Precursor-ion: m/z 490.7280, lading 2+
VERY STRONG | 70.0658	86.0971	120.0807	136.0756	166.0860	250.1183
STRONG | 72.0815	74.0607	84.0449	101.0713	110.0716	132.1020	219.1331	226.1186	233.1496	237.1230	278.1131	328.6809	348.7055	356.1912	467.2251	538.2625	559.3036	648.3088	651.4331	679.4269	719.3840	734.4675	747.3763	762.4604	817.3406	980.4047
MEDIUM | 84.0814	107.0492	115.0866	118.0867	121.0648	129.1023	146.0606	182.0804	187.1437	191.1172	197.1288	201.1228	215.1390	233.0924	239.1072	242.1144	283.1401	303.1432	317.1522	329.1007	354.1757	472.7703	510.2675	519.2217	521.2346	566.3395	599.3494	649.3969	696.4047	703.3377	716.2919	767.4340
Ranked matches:
1) NYPSGPQAF, very strong, 98%
PTMs: none
Chemical formula: C45H61N11O14
Theoretical neutral mass: 979.4399 Da
Mass error: +1.5 ppm
Intensity explained: 40%
Backbone bonds with an ion: 4 of 8
Source protein: Protein transport protein Sec24A (SEC24A, O95486)
Species: Homo sapiens
Marked peaks: {"a2": 250.12, "y1": 166.09, "imm. F": 120.08, "imm. Y": 136.08, "imm. P": 70.07, "y2": 237.12, "internal-PSGPQ": 467.23, "internal-PSGPQA": 538.26, "imm. Q": 101.07, "b2": 278.11, "imm. Q-17": 84.04, "y7": 703.34, "internal-GPQ": 283.14, "internal-GPQA": 354.18, "b5": 519.22, "internal-PSG": 242.11}

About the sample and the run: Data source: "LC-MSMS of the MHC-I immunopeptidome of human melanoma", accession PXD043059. The sample was prepared from Homo sapiens. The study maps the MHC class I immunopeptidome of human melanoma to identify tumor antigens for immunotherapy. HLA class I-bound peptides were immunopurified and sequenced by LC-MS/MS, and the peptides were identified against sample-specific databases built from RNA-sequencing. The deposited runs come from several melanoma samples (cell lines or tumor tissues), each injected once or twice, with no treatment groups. Recorded for this sample: extract: MHC class I immunoprecipitated peptides. The samples were not digested with a protease. Spectrometer: orbitrap.